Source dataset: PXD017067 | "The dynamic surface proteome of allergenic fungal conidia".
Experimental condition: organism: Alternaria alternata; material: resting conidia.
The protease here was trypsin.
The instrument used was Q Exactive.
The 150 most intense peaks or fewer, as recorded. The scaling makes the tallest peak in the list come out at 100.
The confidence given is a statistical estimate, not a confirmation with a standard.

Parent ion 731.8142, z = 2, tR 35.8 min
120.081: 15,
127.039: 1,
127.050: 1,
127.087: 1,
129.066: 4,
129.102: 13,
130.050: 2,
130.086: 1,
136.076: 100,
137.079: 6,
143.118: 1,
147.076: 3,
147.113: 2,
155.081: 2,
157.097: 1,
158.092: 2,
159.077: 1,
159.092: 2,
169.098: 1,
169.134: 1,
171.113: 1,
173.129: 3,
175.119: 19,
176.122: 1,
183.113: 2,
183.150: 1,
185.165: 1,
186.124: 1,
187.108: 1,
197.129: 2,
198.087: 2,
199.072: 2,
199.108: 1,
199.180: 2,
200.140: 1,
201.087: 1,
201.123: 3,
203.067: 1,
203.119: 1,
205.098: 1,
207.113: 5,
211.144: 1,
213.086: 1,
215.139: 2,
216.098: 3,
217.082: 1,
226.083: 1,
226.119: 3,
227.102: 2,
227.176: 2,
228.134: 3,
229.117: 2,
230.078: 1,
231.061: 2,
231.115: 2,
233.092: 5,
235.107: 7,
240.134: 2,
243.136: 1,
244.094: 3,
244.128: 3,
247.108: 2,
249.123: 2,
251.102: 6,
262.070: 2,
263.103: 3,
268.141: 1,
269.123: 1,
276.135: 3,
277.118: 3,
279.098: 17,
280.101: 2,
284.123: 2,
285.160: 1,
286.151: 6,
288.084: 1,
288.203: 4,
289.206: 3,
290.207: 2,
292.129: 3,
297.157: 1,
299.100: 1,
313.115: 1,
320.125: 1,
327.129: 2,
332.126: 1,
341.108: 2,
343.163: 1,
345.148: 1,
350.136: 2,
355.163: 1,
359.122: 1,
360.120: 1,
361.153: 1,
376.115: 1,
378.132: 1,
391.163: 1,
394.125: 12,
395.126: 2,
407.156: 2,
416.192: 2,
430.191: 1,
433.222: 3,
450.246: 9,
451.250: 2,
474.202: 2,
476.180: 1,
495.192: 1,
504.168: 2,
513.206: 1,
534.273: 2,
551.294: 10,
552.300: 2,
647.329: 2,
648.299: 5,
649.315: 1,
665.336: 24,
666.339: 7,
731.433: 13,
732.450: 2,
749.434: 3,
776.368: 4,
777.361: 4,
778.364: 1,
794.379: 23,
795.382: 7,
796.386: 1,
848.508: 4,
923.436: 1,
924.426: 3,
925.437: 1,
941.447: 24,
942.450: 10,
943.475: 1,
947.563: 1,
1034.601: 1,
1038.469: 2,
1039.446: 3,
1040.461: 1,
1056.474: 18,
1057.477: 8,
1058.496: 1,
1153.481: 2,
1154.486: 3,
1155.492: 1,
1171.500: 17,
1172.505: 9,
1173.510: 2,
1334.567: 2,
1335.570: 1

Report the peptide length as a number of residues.
12 amino acid residues.

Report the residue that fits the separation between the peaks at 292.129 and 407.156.
They sit 115.027 apart, and that matches aspartate (D) (residue mass 115.027).

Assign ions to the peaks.
175.119: y1; 450.246: y3; 551.294: y4; 665.336: y5; 794.379: y6; 941.447: y7; 1056.474: y8; 1171.500: y9; 1334.567: y10; 129.066: b2; 292.129: b3; 407.156: b4; 158.092: y1-NH3; 286.151: y2-NH3; 433.222: y3-NH3; 647.329: y5-H2O; 776.368: y6-H2O; 923.436: y7-H2O; 924.426: y7-NH3; 1038.469: y8-H2O; 1039.446: y8-NH3; 1153.481: y9-H2O; 504.168: b5-H2O; 198.087: int. NT-H2O; 203.067: int. DD-CO; 207.113: int. AY-CO; 216.098: int. NT; 226.083: int. EN-H2O; 231.061: int. DD; 231.115: int. TF-H2O; 235.107: int. AY; 244.094: int. EN; 249.123: int. TF; 251.102: int. YD-CO; 263.103: int. DF; 276.135: int. FQ; 277.118: int. FE; 279.098: int. YD; 350.136: int. AYD; 378.132: int. DDF; 391.163: int. FEN; 394.125: int. YDD; 120.081: immonium F; 136.076: immonium Y; 137.079: immonium Y isotope; 176.122: y1 isotope; 280.101: int. YD isotope; 395.126: int. YDD isotope; 451.250: y3 isotope; 552.300: y4 isotope; 666.339: y5 isotope; 795.382: y6 isotope; 796.386: y6 2nd isotope; 925.437: y7-NH3 isotope; 942.450: y7 isotope; 1057.477: y8 isotope; 1154.486: y9-H2O isotope; 1155.492: y9-H2O 2nd isotope; 1172.505: y9 isotope; 1173.510: y9 2nd isotope; 1335.570: y10 isotope

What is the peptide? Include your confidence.
1. GAYDDFENTFQR (0.99)

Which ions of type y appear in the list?
y1, y3, y4, y5, y6, y7, y8, y9 and y10.

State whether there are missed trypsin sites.
The peptide contains none.

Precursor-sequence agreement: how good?
The theoretical value, m/z 731.8153, yields a relative error of -1.5 ppm.

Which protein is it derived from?
Fatty acid synthase subunit beta (AA0117_g9907, A0A177DWF7, Alternaria alternata), residues 1433 to 1444.